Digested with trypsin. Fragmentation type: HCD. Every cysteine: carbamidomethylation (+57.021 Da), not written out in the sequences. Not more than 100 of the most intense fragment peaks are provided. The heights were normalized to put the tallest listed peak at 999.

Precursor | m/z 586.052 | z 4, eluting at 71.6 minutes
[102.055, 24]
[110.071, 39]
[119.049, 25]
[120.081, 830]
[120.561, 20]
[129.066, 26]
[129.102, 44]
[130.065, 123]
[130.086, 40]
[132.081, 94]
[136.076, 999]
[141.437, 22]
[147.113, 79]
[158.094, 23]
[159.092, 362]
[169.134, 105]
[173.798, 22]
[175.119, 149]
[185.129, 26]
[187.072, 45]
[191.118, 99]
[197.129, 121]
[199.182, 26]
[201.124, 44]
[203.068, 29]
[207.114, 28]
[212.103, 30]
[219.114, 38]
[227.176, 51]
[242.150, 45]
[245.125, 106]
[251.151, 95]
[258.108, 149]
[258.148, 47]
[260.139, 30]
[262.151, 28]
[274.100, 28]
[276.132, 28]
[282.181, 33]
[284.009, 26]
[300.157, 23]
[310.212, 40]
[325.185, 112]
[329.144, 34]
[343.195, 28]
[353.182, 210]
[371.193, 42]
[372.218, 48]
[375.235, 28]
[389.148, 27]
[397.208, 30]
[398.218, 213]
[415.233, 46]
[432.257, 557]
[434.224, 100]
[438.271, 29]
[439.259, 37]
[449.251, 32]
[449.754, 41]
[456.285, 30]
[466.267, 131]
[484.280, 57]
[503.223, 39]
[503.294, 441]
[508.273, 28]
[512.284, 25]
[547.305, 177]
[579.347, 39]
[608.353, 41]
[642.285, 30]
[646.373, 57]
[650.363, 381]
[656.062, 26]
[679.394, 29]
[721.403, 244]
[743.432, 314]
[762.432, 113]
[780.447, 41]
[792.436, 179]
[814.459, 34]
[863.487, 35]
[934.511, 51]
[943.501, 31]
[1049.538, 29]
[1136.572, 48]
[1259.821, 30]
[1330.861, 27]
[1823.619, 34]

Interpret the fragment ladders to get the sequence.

Precursor m/z 586.052 at 4+ works out to 2340.179 Da neutral mass.

y ladder as read from the C-terminus, with water plus a proton (19.018) as the base:
y1 175.119: +156.101 = R
y2 262.151: +87.032 = S
y3 375.235: +113.084 = L/I
y4 432.257: +57.022 = G
y5 503.294: +71.037 = A
y6 650.363: +147.069 = F
y7 721.403: +71.040 = A
y8 792.436: +71.033 = A
y10 934.511: +142.075 = a mass that would fit A + A
y11 1049.538: +115.027 = D
y12 1136.572: +87.034 = S
Intact peptide (MH+) less the final y ion: 1204.61 = a gap that this step does not resolve

b series, N-terminal end first, starting from the mass of a proton (1.007):
b ion 187.072: +186.065 = possibly W, or A + D, or E + G (order not shown)
b ion 258.108: +71.036 = A
b ion 371.193: +113.085 = L/I
b ion 484.280: +113.087 = L/I

From b 484.280, y 1136.572 and the neutral mass: 721.34 = a gap that this step does not resolve

These steps get as far as {186.065}ALL{721.34}SD{142.075}AAFAGLSR, leaving the gaps open. Any L could be I.

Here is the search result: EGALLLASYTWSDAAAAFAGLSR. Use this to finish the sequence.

- EG: calculated 186.064, observed 186.065
- LASYTW: calculated 721.344, observed 721.34
- AA: calculated 142.074, observed 142.075
The whole peptide comes to 2340.175 Da, against 2340.179 measured.

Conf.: 0.99
Ion assignments: 175.12 = y1 +R | 262.15 = y2 +S | 375.24 = y3 +L | 432.26 = y4 +G | 503.29 = y5 +A | 650.36 = y6 +F | 721.40 = y7 +A | 792.44 = y8 +A | 934.51 = y10 +AA | 1049.54 = y11 +D | 1136.57 = y12 +S | 187.07 = b2 +EG | 258.11 = b3 +A | 371.19 = b4 +L | 484.28 = b5 +L | 158.09 = y1-NH3 | 245.13 = y2-NH3 | 415.23 = y4-NH3 | 353.18 = b4-H2O | 466.27 = b5-H2O | 579.35 = b6-H2O | 102.06 = a1 | 343.20 = a4 | 456.29 = a5 | 129.07 = int GA | 185.13 = int AL | 191.12 = int AF-CO | 199.18 = int LL-CO | 201.12 = int LS | 203.07 = int SD | 219.11 = int AF | 227.18 = int LL | 242.15 = int GAL | 258.15 = int GLS | 276.13 = int FAG | 329.14 = int DAAA | 389.15 = int WSD | 120.08 = F immonium | 136.08 = Y immonium | 159.09 = W immonium